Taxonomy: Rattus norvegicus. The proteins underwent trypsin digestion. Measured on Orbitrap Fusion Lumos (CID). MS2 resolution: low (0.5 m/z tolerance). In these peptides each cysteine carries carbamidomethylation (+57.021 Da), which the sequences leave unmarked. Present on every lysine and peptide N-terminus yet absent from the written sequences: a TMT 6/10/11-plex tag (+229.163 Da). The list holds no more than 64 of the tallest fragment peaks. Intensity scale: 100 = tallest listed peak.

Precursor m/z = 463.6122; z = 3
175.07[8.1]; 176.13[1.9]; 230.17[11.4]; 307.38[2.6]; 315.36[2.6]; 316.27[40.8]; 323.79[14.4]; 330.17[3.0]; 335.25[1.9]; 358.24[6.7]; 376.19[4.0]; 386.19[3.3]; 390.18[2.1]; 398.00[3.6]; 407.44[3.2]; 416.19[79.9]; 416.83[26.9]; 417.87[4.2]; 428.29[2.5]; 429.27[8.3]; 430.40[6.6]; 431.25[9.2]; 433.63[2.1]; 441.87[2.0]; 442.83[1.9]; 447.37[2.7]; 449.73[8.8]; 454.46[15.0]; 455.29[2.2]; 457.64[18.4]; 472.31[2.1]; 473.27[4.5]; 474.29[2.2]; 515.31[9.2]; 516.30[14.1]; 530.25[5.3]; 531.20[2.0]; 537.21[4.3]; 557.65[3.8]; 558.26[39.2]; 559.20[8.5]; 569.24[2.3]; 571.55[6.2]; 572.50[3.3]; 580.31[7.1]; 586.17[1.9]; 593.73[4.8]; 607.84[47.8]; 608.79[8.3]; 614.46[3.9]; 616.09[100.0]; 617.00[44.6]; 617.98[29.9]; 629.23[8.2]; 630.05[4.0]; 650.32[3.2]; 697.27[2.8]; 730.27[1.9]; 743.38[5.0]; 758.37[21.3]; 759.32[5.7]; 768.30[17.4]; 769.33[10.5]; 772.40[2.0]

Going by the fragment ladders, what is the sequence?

Precursor m/z 463.6122 at 3+ works out to 1387.815 Da neutral mass.

b series (read from the N-terminus; start 1.007, a proton):
b1 358.24: +357.23 = Q with the terminal +229.16
b2 429.27: +71.03 = A
b3 558.26: +128.99 = E
b4 629.23: +70.97 = A
b5 758.37: +129.14 = E
Spacing between the final b ion and MH+ minus water: 612.44 = residues not identified by this step

Putting the steps together: QAEAE[gap 612.44]. This is not a full sequence.

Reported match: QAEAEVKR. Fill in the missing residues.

612.44: VK[TMT6plex]R, 612.427 by calculation
The peptide's calculated mass is 1387.819 Da.

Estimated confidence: 0.99
Labelled peaks:
mz,ion
416.19,y5^2+
607.84,b7^2+
316.27,y3^2+
558.26,b3
758.37,b5
457.64,prec-18^3+
516.30,y7^2+
515.31,y2-17
559.20,b3 isotope
429.27,b2
629.23,b4
175.07,y1
358.24,b1
759.32,b5 isotope
530.25,a3
630.05,b4 isotope
330.17,a1